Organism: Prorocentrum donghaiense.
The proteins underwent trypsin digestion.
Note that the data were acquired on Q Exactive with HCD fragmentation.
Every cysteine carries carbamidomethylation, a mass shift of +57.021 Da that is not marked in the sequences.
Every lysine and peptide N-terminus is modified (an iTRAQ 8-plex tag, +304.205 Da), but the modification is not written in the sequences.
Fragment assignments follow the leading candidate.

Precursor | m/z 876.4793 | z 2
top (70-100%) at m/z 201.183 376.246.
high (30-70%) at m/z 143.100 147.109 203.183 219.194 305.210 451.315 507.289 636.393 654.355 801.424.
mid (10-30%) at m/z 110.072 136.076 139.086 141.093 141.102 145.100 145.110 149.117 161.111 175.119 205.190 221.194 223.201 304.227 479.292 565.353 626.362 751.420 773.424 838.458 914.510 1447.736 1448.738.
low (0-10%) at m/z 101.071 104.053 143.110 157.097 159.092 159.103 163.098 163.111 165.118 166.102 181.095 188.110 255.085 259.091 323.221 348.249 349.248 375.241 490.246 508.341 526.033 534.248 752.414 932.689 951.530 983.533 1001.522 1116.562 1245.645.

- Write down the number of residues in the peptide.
  The peptide has 11 residues.

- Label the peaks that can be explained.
  immonium M = 104.053; intact tag = 305.210; a1+ = 348.249; b1+ = 376.246; y1+ = 451.315; a2+ = 479.292; b2+ = 507.289; y2+ = 508.341; y3+ = 565.353; a3+ = 626.362; y4+ = 636.393; b3+ = 654.355; y5+ = 751.420; a4+ = 773.424; b4+ = 801.424; y6+ = 838.458; b5+ = 914.510; y7+ = 951.530; b6-H2O+ = 983.533; b6+ = 1001.522; b7+ = 1116.562; y9+ = 1245.645

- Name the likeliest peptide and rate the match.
  * AMFFISN[+0.9840]AGGK 99%

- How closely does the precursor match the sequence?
  The theoretical m/z is 876.4842, which gives an error of -5.5 ppm.